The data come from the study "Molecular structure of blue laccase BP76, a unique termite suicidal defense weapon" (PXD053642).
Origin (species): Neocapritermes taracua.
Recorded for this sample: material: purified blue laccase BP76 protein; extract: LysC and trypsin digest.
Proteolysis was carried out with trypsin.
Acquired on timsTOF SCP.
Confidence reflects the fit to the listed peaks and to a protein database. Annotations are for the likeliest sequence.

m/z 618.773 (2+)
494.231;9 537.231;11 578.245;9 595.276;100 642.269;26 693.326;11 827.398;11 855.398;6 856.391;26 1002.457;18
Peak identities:
mz,ion
537.231,int(EPYF)
595.276,b5
642.269,y5
855.398,b7
1002.457,b8
Ranking:
* THNLEPYFES (medium, 70%)
Measured neutral mass: 1235.531 Da